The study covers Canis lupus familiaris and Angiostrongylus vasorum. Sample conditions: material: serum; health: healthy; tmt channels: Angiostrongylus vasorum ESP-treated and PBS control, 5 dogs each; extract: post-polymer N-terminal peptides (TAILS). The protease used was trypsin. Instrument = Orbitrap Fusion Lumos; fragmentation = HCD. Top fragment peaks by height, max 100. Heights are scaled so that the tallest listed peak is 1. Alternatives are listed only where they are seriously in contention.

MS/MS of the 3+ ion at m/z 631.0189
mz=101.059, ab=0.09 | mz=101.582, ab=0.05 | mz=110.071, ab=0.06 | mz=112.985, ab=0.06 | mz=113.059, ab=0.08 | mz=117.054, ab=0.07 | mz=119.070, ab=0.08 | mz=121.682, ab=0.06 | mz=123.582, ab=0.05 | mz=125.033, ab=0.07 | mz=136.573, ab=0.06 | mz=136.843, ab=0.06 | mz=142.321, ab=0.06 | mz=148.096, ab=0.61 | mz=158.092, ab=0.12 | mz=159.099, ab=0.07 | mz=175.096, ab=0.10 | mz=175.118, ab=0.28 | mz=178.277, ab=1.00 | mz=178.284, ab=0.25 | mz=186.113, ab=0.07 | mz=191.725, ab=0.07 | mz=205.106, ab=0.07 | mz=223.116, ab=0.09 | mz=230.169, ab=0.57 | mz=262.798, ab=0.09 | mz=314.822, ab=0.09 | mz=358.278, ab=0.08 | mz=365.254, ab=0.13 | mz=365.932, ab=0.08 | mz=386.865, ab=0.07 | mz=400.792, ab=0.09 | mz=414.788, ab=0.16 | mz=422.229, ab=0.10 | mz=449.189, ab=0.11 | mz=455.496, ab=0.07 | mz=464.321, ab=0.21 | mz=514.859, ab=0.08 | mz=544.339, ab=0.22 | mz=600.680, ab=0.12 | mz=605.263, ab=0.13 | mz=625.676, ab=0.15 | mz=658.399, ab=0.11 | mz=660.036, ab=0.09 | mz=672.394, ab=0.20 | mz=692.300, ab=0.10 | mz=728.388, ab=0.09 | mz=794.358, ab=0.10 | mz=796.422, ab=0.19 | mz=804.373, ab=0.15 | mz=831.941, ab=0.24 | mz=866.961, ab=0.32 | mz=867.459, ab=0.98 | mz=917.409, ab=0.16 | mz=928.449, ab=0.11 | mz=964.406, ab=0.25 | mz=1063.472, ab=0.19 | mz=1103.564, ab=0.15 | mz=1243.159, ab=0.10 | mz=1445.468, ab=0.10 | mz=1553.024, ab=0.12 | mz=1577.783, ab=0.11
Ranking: {"[TMT6plex]-AAK[TMT6plex]VVC[Carbamidomethyl]QQVGC[Carbamidomethyl]GR": 0.99}
Modified residues: a TMT 6/10/11-plex tag on the N-terminus, a TMT 6/10/11-plex tag on K3, carbamidomethylation on C6 and carbamidomethylation on C11 | Elemental formula: C73[13C]8H141N23[15N]2O22S2 | Monoisotopic mass: 1890.0334 Da | Mass error: +0.8 ppm | Explained intensity: 26% | Termini: one end was not made by the enzyme | Order not fixed by the main ion series: A1-K3, G10-G12
Labelled peaks: 158.092 is y1-NH3, 175.118 is y1, 230.169 is tag ion, 365.254 is b3^2, 414.788 is b4^2, 449.189 is y4, 464.321 is b5^2, 544.339 is b6^2, 672.394 is b8^2, 804.373 is y7, 964.406 is y8, 1063.472 is y9